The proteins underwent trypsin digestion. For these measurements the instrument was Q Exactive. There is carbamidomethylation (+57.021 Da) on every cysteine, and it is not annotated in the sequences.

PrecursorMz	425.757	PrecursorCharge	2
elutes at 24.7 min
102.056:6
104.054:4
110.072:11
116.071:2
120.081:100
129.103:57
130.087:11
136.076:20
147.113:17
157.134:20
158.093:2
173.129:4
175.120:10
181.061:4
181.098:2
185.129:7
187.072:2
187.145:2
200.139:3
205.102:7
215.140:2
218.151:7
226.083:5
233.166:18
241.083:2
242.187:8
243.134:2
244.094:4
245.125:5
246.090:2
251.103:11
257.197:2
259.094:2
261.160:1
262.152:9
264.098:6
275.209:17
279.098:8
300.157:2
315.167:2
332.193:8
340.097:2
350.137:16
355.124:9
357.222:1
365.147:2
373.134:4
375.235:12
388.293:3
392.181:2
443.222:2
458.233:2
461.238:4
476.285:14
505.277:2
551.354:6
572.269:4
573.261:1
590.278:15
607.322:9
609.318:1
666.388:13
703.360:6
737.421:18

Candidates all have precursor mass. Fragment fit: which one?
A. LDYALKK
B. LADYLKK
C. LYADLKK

B fits best.

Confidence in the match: near certain
Interpreted peaks:
129.103: y1-18
130.087: y1-17
136.076: immonium Y
147.113: y1
157.134: a2
185.129: b2
257.197: y2-18
275.209: y2
300.157: b3
350.137: internal-ADY
388.293: y3
392.181: internal-DYL
551.354: y4
666.388: y5
737.421: y6
Likely interfering peptide: FLEENAK (2+), giving y2 218.151, b2 261.160, y3 332.193, y4 461.238, y5 590.278, y6 703.360